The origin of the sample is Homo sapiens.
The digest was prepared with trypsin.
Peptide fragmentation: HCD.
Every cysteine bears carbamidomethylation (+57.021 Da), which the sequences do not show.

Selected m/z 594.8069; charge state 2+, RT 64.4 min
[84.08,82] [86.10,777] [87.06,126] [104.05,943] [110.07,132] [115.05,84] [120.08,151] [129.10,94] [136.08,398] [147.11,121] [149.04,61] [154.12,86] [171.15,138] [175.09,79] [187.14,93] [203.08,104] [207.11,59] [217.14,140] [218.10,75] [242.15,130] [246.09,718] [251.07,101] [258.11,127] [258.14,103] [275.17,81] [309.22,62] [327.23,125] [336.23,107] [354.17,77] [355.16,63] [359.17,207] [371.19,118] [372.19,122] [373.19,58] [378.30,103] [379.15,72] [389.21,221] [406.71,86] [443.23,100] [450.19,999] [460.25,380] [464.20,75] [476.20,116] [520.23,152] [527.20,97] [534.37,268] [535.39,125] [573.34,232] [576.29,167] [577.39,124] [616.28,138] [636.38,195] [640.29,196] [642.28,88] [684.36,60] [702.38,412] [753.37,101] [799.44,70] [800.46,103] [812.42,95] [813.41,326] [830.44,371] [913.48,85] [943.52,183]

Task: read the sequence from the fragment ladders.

Taking the precursor at m/z 594.8069 with its charge of 2+, we get a neutral mass of 1187.599 Da.

y ions, from the C-terminus, starting at water plus a proton (19.018):
y1 147.11: +128.09 = K
y2 275.17: +128.06 = Q
y3 389.21: +114.04 = N
y4 460.25: +71.04 = A
y5 573.34: +113.09 = L/I
y6 702.38: +129.04 = E
y7 830.44: +128.06 = Q
y8 943.52: +113.08 = L/I
From the end of the y ladder to the whole peptide (MH+): 245.09 = possibly M + N (order not shown)

b ions read from the N-terminal end; the starting point is a proton (1.007):
b? 115.05: +114.04 = a mass that would fit N, or G + G
b? 246.09: +131.04 = M
b? 359.17: +113.08 = L/I
b? 616.28: +257.11 = possibly A + W, or E + Q (order not shown)

So far the sequence reads (114.04 Da)MLQELANQK, with masses in place of the unread parts. L stands for leucine or isoleucine, which have the same mass.

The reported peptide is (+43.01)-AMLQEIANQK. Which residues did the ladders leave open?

(+43.01)-A weighs 114.043, for the gap of 114.04.
The peptide's calculated mass is 1187.597 Da.

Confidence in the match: high, 99%
Peaks accounted for: 84.08 imm K-NH3 | 86.10 imm L/I | 87.06 a1 | 104.05 imm M | 115.05 b1 | 129.10 y1-H2O | 147.11 y1 | 218.10 a2 | 242.15 internal LQ | 246.09 b2 | 258.11 internal QE | 258.14 y2-NH3 | 275.17 y2 | 359.17 b3 | 371.19 internal LQE | 372.19 y3-NH3 | 373.19 internal MLQ | 389.21 y3 | 406.71 y7-H2O^2 | 443.23 y4-NH3 | 460.25 y4 | 573.34 y5 | 616.28 b5 | 684.36 y6-H2O | 702.38 y6 | 812.42 y7-H2O | 813.41 y7-NH3 | 830.44 y7 | 943.52 y8